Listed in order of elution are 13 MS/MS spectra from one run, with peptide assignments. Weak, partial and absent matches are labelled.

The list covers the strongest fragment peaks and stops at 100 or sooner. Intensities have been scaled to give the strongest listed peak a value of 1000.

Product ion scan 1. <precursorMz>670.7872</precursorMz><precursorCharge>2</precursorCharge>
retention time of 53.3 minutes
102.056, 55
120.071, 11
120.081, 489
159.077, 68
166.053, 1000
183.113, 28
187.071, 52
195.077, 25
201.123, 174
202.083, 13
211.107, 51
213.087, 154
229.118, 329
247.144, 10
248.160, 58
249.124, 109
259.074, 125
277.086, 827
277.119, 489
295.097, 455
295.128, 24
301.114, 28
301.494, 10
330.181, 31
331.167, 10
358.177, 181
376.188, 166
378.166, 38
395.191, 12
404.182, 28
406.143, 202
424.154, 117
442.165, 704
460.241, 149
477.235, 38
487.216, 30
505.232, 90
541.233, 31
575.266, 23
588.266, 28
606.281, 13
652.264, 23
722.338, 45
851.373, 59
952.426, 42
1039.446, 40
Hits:
  DANSTEFDPDTK with an M+1 precursor	0.98
Matched intensity: 17%
Backbone bonds with an ion: 8 of 11
Species: Gallus gallus
Fragment matches:
* 120.08 = Imm-F
* 460.24 = y4
* 159.08 = a2
* 851.37 = y7
* 248.16 = y2
* 102.06 = Imm-E
* 187.07 = b2
* 722.34 = y6
* 952.43 = y8
* 1039.45 = y9
* 301.11 = b3
* 575.27 = y5

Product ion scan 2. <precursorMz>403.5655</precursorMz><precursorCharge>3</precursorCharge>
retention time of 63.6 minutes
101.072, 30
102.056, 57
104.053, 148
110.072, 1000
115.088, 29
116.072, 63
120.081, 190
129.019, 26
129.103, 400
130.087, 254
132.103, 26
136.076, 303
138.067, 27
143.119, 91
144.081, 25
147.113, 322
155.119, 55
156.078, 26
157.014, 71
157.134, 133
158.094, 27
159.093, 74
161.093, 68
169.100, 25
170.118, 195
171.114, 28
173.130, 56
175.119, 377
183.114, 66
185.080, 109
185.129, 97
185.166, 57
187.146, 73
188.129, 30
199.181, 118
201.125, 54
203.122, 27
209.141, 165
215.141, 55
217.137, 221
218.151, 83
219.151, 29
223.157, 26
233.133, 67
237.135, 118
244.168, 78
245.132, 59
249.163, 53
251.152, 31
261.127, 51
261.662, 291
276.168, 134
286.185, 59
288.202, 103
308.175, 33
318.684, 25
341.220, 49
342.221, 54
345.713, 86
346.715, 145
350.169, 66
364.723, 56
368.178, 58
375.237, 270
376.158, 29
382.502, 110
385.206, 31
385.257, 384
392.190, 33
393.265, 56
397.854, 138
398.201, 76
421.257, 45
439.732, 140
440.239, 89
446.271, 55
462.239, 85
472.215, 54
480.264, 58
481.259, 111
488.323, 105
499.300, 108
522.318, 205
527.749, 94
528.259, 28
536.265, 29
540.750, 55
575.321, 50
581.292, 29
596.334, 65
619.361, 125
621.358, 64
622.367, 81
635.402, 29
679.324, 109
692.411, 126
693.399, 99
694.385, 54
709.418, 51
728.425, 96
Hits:
  HVMLPK[+57.0215]DIAK	0.70
Fragment matches:
* 110.07 = Imm-H
* 129.10 = y1-H2O
* 147.11 = y1
* 130.09 = y1-NH3
* 209.14 = a2
* 104.05 = Imm-M
* 439.73 = b7++
* 237.14 = b2
* 481.26 = b4
* 728.43 = y6
* 218.15 = y2
* 398.20 = int(PK[+57.0215]D)
* 350.17 = b3-H2O
* 368.18 = b3
* 364.72 = y6++
* 201.13 = y2-NH3
* 421.26 = y7++

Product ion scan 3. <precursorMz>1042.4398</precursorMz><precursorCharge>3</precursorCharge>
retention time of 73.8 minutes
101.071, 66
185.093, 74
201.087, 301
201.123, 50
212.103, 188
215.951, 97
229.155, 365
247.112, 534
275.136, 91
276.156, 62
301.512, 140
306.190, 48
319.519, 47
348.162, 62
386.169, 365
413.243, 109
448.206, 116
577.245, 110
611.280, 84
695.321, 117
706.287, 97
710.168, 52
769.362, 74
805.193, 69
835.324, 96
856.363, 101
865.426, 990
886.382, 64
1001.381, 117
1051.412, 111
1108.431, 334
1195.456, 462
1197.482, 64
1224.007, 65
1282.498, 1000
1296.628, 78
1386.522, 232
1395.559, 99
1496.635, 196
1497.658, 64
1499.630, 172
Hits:
  AEGQPQGTANDSDDIQTISSGSEEEEGDEK with an M+2 precursor	0.99
Matched intensity: 53%
Backbone bonds with an ion: 17 of 29
Species: Gallus gallus
Fragment matches:
* 1282.50 = y12
* 1195.46 = y11
* 386.17 = b4
* 1108.43 = y10
* 201.09 = b2
* 1386.52 = b14
* 1496.64 = y14
* 1499.63 = b15
* 448.21 = y4
* 1051.41 = y9
* 577.25 = y5
* 1395.56 = y13
* 706.29 = y6
* 835.32 = y7
* 611.28 = b6
* 769.36 = b8
* 101.07 = Imm-Q
* 276.16 = y2
* 201.12 = int(IS)

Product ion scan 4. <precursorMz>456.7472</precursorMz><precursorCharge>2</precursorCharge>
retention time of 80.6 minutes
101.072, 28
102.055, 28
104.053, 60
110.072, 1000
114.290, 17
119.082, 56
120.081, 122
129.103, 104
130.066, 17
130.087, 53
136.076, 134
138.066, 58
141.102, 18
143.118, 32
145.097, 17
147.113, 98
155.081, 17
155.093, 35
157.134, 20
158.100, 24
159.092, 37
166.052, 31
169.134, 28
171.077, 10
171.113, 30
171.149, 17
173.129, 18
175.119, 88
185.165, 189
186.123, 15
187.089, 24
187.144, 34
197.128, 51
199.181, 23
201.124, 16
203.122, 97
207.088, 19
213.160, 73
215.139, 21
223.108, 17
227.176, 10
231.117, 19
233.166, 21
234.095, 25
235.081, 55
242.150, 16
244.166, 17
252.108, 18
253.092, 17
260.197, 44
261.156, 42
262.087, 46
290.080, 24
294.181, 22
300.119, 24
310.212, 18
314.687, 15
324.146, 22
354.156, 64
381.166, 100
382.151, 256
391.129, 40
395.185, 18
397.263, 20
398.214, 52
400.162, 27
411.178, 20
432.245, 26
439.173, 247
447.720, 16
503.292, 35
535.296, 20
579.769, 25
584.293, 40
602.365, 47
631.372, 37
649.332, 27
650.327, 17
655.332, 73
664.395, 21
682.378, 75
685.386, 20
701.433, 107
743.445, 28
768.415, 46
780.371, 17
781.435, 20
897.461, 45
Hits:
  MVTTVSFK	0.55
Fragment matches:
* 120.08 = Imm-F
* 129.10 = y1-H2O
* 147.11 = y1
* 203.12 = a2
* 682.38 = y6
* 104.05 = Imm-M
* 130.09 = y1-NH3
* 294.18 = y2
* 231.12 = b2

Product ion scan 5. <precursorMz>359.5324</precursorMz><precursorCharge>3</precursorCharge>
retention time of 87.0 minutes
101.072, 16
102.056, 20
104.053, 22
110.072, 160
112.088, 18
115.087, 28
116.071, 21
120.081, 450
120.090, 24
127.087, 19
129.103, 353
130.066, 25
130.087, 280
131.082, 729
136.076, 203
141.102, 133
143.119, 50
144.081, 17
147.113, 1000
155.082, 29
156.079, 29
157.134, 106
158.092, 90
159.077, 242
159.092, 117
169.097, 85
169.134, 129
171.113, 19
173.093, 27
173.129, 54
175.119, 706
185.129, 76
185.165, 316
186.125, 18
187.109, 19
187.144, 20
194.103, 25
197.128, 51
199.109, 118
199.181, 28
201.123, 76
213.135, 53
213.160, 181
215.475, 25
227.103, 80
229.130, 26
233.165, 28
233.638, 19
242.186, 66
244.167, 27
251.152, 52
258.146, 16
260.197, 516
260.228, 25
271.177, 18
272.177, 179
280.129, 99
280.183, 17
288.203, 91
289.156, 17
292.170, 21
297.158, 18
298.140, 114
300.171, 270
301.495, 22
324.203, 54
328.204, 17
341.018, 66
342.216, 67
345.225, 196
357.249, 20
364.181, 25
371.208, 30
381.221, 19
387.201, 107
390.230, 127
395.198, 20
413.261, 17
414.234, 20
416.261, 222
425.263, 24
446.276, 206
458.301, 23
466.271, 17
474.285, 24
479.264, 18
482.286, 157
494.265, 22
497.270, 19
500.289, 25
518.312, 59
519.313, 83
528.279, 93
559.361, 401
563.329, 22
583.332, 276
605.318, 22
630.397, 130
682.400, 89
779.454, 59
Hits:
  PEAPVTGHIR	0.99
Precursor mass error: -1.9 ppm
Matched intensity: 22%
Backbone bonds with an ion: 8 of 9
Fragment matches:
* 175.12 = y1
* 583.33 = y5
* 110.07 = Imm-H
* 482.29 = y4
* 390.23 = y7++
* 199.11 = a2
* 298.14 = b3
* 280.13 = b3-H2O
* 288.20 = y2
* 158.09 = y1-NH3
* 682.40 = y6
* 227.10 = b2
* 779.45 = y7
* 213.14 = y3++
* 425.26 = y3
* 494.27 = b5
* 292.17 = y5++
* 102.06 = Imm-E
* 381.22 = y7-H2O++
* 271.18 = y2-NH3
* 112.09 = Imm-R-NH3
* 466.27 = a5
* 258.15 = int(VTG)

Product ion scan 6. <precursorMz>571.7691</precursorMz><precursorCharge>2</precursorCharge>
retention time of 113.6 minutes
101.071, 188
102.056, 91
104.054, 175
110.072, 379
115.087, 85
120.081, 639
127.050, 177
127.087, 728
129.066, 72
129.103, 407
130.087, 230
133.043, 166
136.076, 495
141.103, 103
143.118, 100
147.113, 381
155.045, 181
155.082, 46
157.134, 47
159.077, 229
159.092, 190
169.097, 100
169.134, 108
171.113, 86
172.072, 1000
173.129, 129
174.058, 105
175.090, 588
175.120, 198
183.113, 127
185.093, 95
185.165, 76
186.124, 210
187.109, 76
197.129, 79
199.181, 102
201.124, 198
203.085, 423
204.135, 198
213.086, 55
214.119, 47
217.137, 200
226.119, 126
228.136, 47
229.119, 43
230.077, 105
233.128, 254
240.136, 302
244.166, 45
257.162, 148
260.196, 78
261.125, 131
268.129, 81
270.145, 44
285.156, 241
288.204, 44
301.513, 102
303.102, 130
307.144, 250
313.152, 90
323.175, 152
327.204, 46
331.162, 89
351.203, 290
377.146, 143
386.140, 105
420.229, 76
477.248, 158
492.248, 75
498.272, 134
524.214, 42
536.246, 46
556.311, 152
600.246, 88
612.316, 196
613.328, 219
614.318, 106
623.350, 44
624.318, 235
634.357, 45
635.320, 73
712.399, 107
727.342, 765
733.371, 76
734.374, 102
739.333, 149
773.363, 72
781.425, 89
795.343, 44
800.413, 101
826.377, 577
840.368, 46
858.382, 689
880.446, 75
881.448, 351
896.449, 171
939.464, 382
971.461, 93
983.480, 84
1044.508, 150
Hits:
  GNIMN[+0.9840]NFFGK	0.95
Precursor mass error: +0.9 ppm
Matched intensity: 35%
Backbone bonds with an ion: 8 of 9
Species: Gallus gallus
Fragment matches:
* 172.07 = b2
* 727.34 = y6
* 858.38 = y7
* 120.08 = Imm-F
* 129.10 = y1-H2O
* 147.11 = y1
* 351.20 = y3
* 285.16 = b3
* 130.09 = y1-NH3
* 186.12 = y2-H2O
* 204.14 = y2
* 612.32 = y5
* 155.05 = b2-NH3
* 104.05 = Imm-M
* 257.16 = a3
* 377.15 = int(N[+0.9840]NF)
* 498.27 = y4
* 971.46 = y8
* 268.13 = b3-NH3
* 187.11 = y2-NH3
* 524.21 = int(N[+0.9840]NFF)

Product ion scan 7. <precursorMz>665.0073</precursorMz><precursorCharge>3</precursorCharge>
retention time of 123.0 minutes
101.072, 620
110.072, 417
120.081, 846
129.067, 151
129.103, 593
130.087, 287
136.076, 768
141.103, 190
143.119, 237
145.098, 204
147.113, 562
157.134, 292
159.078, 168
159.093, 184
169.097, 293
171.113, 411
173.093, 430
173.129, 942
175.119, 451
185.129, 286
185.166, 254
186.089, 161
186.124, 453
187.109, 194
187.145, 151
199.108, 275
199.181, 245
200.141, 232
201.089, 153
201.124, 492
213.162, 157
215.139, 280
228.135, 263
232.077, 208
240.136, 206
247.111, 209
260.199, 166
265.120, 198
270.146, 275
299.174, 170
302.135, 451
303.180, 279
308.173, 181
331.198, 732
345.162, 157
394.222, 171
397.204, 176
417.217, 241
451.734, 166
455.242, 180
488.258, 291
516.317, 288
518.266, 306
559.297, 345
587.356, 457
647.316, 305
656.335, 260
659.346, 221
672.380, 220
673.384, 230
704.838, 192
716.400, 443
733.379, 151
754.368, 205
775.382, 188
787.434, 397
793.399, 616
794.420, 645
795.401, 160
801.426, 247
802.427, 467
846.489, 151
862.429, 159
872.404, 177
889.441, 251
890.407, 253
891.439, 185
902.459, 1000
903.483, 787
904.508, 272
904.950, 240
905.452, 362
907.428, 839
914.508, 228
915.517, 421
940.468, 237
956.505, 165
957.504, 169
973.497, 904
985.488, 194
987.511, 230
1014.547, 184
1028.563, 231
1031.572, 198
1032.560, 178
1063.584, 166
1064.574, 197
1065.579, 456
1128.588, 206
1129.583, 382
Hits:
  TPAFTFQNLADAEAK[+57.0215]PSK	0.90
Precursor mass error: +2.4 ppm
Matched intensity: 38%
Backbone bonds with an ion: 14 of 17
Species: Gallus gallus
Fragment matches:
* 902.46 = y8
* 973.50 = y9
* 120.08 = Imm-F
* 907.43 = b8
* 331.20 = y3
* 101.07 = Imm-Q
* 793.40 = b7
* 129.10 = y1-H2O
* 147.11 = y1
* 587.36 = y5
* 716.40 = y6
* 171.11 = a2
* 787.43 = y7
* 518.27 = b5
* 647.32 = b6-H2O
* 516.32 = y4
* 130.09 = y1-NH3
* 270.15 = b3
* 199.11 = b2
* 656.34 = y12-NH3++
* 890.41 = b8-NH3
* 889.44 = y16-NH3++
* 417.22 = b4
* 775.38 = b7-H2O
* 394.22 = y7++
* 299.17 = int(NLA)
* 451.73 = y8++
* 862.43 = y15++

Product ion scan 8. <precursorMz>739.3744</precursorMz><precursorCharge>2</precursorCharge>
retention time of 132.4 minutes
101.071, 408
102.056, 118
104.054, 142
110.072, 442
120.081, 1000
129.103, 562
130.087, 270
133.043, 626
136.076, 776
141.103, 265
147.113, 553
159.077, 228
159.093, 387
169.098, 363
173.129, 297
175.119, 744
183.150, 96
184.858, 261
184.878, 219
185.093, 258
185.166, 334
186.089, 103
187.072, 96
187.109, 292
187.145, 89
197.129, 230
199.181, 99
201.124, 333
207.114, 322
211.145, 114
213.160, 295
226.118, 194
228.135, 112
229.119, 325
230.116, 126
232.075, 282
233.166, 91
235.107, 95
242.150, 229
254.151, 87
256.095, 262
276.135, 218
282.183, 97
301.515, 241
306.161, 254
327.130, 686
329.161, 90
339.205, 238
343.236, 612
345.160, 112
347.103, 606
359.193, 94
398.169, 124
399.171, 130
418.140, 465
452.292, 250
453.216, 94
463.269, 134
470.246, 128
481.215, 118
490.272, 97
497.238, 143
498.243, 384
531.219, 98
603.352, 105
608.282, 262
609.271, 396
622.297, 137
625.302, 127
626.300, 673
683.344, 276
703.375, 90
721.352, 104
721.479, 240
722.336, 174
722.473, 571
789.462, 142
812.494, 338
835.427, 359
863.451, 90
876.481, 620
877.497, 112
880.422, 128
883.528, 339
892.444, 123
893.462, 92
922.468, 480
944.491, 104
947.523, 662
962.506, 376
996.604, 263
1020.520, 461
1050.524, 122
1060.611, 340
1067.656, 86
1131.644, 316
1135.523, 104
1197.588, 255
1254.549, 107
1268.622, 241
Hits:
  DAC[+57.0215]ALASSVLM[+15.9949]PVK	0.99
Precursor mass error: +1.8 ppm
Matched intensity: 28%
Backbone bonds with an ion: 10 of 13
Species: Gallus gallus
Fragment matches:
* 947.52 = y9
* 133.04 = Imm-C(cam)
* 876.48 = y8
* 343.24 = y3
* 347.10 = b3
* 129.10 = y1-H2O
* 147.11 = y1
* 418.14 = b4
* 1060.61 = y10
* 883.53 = y9-CH4SO
* 812.49 = y8-CH4SO
* 1131.64 = y11
* 130.09 = y1-NH3
* 159.08 = a2
* 104.05 = Imm-M
* 789.46 = y7
* 345.16 = int(C[+57.0215]AL)
* 603.35 = y5
* 1135.52 = b11
* 531.22 = b5
* 490.27 = y4
* 187.07 = b2
* 359.19 = int(LASS)

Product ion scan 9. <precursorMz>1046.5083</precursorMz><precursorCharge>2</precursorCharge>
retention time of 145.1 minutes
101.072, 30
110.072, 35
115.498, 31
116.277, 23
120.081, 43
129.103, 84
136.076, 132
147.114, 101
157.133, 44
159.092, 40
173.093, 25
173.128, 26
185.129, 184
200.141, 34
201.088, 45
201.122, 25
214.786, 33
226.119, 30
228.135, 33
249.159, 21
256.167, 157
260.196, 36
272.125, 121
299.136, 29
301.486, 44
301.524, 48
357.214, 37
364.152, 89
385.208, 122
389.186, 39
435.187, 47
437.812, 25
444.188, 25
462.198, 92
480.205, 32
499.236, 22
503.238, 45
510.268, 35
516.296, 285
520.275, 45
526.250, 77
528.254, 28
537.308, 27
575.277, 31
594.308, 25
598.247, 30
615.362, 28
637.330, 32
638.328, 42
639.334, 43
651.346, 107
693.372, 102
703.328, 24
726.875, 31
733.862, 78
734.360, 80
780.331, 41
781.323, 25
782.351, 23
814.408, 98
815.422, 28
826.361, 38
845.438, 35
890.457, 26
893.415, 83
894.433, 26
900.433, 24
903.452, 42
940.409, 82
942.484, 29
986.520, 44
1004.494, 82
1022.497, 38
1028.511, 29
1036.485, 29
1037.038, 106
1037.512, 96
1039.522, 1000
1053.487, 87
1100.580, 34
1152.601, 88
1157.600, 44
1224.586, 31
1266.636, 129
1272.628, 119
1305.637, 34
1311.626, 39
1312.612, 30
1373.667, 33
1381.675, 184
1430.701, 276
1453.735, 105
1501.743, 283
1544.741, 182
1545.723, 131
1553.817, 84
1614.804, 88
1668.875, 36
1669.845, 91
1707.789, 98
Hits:
  IAAEYYDNLPQYNSW[+3.9949]IK	0.85
Precursor mass error: +3.4 ppm
Matched intensity: 51%
Backbone bonds with an ion: 14 of 16
Species: Gallus gallus
Fragment matches:
* 1039.52 = y8
* 185.13 = b2
* 1381.68 = y11
* 1544.74 = y12
* 256.17 = b3
* 136.08 = Imm-Y
* 1266.64 = y10
* 385.21 = b4
* 272.13 = int(AAE)
* 651.35 = y5
* 147.11 = y1
* 814.41 = y6
* 1707.79 = y13
* 1037.51 = prec-H2O++
* 364.15 = int(AEY)
* 1152.60 = y9
* 1053.49 = b9
* 129.10 = y1-H2O
* 940.41 = b8
* 435.19 = int(AAEY)
* 520.28 = y4-NH3
* 201.09 = int(AE)
* 157.13 = a2
* 780.33 = int(PQYNSW[+3.9949])
* 159.09 = Imm-W
* 826.36 = b7
* 1022.50 = y8-NH3
* 357.21 = a4
* 260.20 = y2
* 200.14 = int(NL-CO)
* 228.14 = int(NL)
* 226.12 = int(PQ)
* 101.07 = Imm-Q
* 942.48 = y7
* 537.31 = y4
* 173.09 = int(AE-CO)

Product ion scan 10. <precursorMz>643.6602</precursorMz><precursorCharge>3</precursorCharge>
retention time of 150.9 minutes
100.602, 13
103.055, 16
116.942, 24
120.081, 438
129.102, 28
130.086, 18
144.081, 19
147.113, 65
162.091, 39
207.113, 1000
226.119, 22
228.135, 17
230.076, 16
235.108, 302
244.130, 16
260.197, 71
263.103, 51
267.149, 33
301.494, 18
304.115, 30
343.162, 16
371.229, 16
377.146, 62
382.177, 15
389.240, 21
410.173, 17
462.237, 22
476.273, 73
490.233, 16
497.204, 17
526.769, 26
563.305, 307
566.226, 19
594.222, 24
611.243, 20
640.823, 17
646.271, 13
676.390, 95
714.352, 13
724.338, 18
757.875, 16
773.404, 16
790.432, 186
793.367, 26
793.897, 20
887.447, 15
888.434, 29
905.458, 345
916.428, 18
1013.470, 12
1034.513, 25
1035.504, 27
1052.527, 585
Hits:
  GSVVASFGPIHDITWEGR with an M+1 precursor	0.60
  LNDALDRLEELC[+57.0215]PELK with an M+1 precursor	0.15
Different peptides fit this precursor.
Fragment matches (top candidate):
* 1052.53 = b11
* 120.08 = Imm-F
* 526.77 = b11++
* 1034.51 = b11-H2O
* 226.12 = b3-H2O
* 640.82 = b13++
* 757.88 = y13++
* 244.13 = b3
* 714.35 = y12++
* 1013.47 = y8

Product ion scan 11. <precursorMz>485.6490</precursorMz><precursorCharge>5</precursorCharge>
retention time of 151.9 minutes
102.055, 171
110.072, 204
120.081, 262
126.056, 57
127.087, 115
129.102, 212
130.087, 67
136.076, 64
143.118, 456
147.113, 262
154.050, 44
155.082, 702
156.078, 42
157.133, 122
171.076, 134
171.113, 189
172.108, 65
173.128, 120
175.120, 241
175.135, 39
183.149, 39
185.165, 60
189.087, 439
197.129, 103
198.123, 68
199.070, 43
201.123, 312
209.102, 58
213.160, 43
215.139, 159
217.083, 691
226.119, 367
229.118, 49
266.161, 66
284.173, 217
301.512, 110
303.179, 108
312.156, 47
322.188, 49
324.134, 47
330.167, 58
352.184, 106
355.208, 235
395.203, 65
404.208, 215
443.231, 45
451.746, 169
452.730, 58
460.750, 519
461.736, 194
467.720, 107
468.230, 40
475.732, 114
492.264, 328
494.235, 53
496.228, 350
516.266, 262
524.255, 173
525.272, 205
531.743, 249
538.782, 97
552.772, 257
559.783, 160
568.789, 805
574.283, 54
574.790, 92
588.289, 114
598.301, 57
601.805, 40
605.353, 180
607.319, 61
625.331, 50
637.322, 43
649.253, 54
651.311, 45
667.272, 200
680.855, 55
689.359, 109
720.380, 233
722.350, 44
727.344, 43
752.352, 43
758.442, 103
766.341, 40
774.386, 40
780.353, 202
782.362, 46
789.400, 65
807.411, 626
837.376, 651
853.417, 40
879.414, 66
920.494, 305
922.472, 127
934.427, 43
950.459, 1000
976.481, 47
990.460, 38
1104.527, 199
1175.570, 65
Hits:
  AVEH[+57.0215]LDDLPGALSELSDLHAHK	0.60
  AVE[+57.0215]HLDDLPGALSELSDLHAHK	0.15
These differ only in where the modification sits.
Fragment matches (top candidate):
* 950.46 = b8
* 568.79 = y10++
* 155.08 = int(PG)
* 217.08 = int(SE)
* 837.38 = b7
* 807.41 = y7
* 460.75 = y8++
* 143.12 = a2
* 189.09 = int(SE-CO)
* 226.12 = int(PGA)
* 492.26 = y4
* 201.12 = int(LS)
* 920.49 = y8
* 516.27 = y9-H2O++
* 147.11 = y1
* 552.77 = b10++
* 355.21 = y3
* 720.38 = y6
* 284.17 = y2
* 404.21 = y7++
* 129.10 = y1-H2O
* 525.27 = y9++
* 110.07 = Imm-H
* 1104.53 = b10
* 171.11 = b2
* 605.35 = y5
* 524.26 = b9++
* 102.06 = Imm-E
* 451.75 = y8-H2O++
* 559.78 = y10-H2O++
* 173.13 = int(LS-CO)
* 127.09 = int(PG-CO)
* 475.73 = b8++
* 588.29 = b11++
* 689.36 = y13++
* 303.18 = y5++
* 352.18 = y6-NH3++
* 130.09 = y1-NH3
* 266.16 = y2-H2O
* 1175.57 = b11
* 789.40 = y7-H2O
* 395.20 = y7-H2O++
* 607.32 = b5
* 330.17 = int(LSE)
* 209.10 = int(HA)
* 494.24 = b4
* 625.33 = y11++
* 322.19 = int(LHA)
* 229.12 = int(VE)
* 312.16 = int(LSE-H2O)
* 722.35 = b6
* 199.07 = int(SE-H2O)

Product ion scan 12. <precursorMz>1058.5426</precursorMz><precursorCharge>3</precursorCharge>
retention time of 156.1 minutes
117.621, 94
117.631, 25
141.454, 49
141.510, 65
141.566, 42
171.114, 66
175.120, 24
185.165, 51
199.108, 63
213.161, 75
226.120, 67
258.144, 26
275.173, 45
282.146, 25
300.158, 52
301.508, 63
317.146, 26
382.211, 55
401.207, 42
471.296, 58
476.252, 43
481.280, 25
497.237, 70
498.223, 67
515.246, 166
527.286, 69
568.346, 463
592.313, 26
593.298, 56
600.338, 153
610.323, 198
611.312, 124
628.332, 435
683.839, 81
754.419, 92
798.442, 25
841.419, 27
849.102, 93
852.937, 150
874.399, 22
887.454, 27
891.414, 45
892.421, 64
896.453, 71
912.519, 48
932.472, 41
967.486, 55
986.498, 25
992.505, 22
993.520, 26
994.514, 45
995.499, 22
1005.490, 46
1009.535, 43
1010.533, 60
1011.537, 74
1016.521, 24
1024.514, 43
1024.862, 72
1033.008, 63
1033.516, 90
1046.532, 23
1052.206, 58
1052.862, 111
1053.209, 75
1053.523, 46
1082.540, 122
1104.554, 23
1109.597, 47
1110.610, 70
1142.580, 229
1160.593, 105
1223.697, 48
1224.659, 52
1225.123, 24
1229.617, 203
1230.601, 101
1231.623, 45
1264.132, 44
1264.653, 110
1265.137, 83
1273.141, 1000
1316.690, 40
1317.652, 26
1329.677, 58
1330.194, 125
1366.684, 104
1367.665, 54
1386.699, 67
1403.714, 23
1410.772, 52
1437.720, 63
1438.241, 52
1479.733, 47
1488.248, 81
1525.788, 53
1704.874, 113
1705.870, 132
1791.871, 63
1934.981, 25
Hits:
  TPTTNLPQGVVMAASPGALHSPQQLAEEATR with an M+1 precursor	0.99
Matched intensity: 61%
Backbone bonds with an ion: 17 of 30
Fragment matches:
* 1273.14 = y25++
* 628.33 = b6
* 1142.58 = y10
* 1229.62 = y11
* 610.32 = b6-H2O
* 515.25 = b5
* 600.34 = a6
* 852.94 = y16++
* 1705.87 = y16 M+1
* 611.31 = b6-NH3
* 1082.54 = y21++
* 1704.87 = y16
* 1264.65 = y25-NH3++
* 1160.59 = y23++
* 1366.68 = y12
* 1033.52 = y20++ M+1
* 683.84 = y12++
* 1011.54 = b10 M+2
* 896.45 = y17++
* 497.24 = b5-H2O
* 527.29 = int(PTTNL)
* 498.22 = b5-NH3
* 1386.70 = y27++
* 226.12 = int(PQ)
* 171.11 = a2
* 199.11 = b2
* 1791.87 = y17
* 1033.01 = y20++
* 1010.53 = b10 M+1
* 1329.68 = y26++
* 1052.21 = prec-H2O+++
* 967.49 = y19++
* 382.21 = int(PQGV)
* 300.16 = b3
* 1479.73 = y13
* 1264.13 = y25-H2O++
* 476.25 = y4
* 1009.54 = b10
* 1024.51 = y20-NH3++
* 401.21 = b4
* 887.45 = y17-H2O++
* 317.15 = int(TTN)
* 282.15 = b3-H2O
* 481.28 = int(PQGVV)
* 175.12 = y1
* 992.51 = b10-NH3

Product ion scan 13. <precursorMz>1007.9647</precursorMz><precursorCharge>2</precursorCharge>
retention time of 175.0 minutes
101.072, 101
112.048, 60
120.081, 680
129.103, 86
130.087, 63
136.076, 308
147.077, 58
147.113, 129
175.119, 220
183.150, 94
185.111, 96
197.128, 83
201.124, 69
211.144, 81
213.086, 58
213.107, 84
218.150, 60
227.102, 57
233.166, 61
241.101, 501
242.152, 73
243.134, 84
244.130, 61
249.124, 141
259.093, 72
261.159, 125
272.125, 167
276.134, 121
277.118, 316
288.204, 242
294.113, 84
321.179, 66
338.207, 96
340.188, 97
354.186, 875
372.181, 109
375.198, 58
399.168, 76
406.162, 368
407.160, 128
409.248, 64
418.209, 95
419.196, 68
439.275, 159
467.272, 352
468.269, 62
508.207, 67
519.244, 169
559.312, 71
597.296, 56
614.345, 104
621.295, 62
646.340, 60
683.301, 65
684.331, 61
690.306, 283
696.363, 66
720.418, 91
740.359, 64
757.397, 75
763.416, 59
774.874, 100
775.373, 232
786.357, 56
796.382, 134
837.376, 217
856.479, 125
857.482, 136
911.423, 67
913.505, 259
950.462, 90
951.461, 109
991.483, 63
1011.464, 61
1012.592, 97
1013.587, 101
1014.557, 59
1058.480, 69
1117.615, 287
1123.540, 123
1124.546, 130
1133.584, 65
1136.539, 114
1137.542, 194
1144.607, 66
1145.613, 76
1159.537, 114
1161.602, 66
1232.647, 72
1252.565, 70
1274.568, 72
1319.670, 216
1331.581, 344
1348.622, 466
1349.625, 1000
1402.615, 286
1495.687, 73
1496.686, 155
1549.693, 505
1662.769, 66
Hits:
  FEELFPDWIFPSESDR with an M+1 precursor	0.99
Matched intensity: 35%
Backbone bonds with an ion: 9 of 15
Species: Gallus gallus
Fragment matches:
* 1349.63 = y11 M+1
* 120.08 = Imm-F
* 1348.62 = y11
* 406.16 = b3
* 1331.58 = y11-NH3
* 277.12 = b2
* 690.31 = y6
* 175.12 = y1
* 837.38 = y7
* 1137.54 = y9 M+1
* 519.24 = b4
* 1496.69 = y12 M+1
* 249.12 = a2
* 796.38 = y13-NH3++
* 1136.54 = y9
* 1159.54 = b9-H2O
* 951.46 = y8 M+1
* 950.46 = y8
* 399.17 = int(PDW)
* 1495.69 = y12

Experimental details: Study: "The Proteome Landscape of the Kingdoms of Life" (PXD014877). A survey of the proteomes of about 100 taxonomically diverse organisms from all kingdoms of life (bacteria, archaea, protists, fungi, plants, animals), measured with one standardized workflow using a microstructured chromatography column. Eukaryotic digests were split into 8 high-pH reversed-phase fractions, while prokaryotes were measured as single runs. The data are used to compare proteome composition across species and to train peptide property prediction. Recorded for this sample: organism: Gallus gallus; fraction: high-pH fraction 7. Peptides were produced with trypsin as the protease. Tandem mass spectra were obtained on Q Exactive by means of HCD fragmentation.